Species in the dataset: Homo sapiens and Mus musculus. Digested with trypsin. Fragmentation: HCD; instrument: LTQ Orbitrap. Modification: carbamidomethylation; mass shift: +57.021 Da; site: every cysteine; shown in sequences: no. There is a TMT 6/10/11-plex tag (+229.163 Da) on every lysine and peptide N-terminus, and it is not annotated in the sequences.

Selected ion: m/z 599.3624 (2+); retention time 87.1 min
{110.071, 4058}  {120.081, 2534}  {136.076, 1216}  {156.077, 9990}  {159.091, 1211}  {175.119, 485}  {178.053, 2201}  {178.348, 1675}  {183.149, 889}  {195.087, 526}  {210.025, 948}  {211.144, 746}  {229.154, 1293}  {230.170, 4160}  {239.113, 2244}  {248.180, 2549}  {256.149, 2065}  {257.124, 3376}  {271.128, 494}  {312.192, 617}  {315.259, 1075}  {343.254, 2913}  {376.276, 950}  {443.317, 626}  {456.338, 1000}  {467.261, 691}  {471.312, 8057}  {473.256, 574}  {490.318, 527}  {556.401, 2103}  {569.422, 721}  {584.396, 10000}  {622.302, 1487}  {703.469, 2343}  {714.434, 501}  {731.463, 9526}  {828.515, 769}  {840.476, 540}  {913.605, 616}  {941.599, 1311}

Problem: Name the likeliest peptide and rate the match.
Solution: LQLFPLTH
ID confidence: very high, 99%

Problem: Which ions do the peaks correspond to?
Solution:
* 110.071 = imm(H)
* 120.081 = imm(F)
* 156.077 = y(1)
* 183.149 = int(PL-CO)
* 211.144 = int(PL)
* 230.170 = tag ion
* 239.113 = y(2)-H2O
* 257.124 = y(2)
* 312.192 = int(PLT)
* 315.259 = a(1)
* 343.254 = b(1)
* 443.317 = a(2)
* 467.261 = y(4)
* 471.312 = b(2)
* 556.401 = a(3)
* 584.396 = b(3)
* 703.469 = a(4)
* 714.434 = b(4)-NH3
* 731.463 = b(4)
* 828.515 = b(5)
* 913.605 = a(6)
* 941.599 = b(6)